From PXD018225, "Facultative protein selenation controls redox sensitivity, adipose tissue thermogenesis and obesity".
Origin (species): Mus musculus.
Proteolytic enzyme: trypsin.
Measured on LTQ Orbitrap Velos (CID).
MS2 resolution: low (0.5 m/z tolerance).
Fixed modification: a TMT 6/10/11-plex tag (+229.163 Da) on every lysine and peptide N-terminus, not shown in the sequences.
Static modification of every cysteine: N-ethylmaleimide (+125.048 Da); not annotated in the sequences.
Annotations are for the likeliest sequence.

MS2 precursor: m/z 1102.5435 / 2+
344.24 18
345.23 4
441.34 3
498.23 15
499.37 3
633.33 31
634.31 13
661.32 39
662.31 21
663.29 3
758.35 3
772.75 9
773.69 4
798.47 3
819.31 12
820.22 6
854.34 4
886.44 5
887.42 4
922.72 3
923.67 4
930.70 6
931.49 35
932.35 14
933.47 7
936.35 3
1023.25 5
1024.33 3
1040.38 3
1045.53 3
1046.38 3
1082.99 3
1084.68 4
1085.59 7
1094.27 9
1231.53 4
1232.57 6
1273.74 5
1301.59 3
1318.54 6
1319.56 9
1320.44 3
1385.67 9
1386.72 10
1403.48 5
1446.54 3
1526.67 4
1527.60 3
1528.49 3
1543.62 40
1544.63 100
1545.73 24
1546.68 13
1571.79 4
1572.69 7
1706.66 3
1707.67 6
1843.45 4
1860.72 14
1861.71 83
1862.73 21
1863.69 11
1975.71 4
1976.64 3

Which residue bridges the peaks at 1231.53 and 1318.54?
They sit 87.01 apart, and that matches serine (S) (residue mass 87.03).

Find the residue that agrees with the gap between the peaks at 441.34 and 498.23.
Measured gap 56.89 versus residue mass 57.02: a match to glycine (G).

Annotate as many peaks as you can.
y13: 1543.62
b4: 661.32
y4: 633.33
b4 iso1: 662.31
b1: 344.24
b3: 498.23
y16: 1860.72
y7: 932.35
y4 iso1: 634.31
y6: 819.31
b11: 1385.67
prec-NH3 2+: 1094.27
y13 2+: 772.75
y7 iso1: 933.47
y11: 1318.54
y6 iso1: 820.22
b6: 886.44
b13: 1571.79
y13-NH3: 1526.67
y10: 1231.53
b5: 758.35
b2: 441.34
y13-NH3 iso1: 1527.60
y8: 1045.53
b3 iso1: 499.37
y11-NH3: 1301.59
y12: 1446.54
y14: 1706.66

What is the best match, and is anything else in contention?
NPGYPQSEGLLGECMVR
Confidence: secure, 99%

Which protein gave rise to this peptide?
Endophilin-A2 (Sh3gl1, Q62419), residues 83 to 99.

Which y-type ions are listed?
y4, y6, y7, y8, y10, y11, y12, y13, y14 and y16.

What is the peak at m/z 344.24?
The peak at m/z 344.24 is b1: the first residue (N), charge 1+.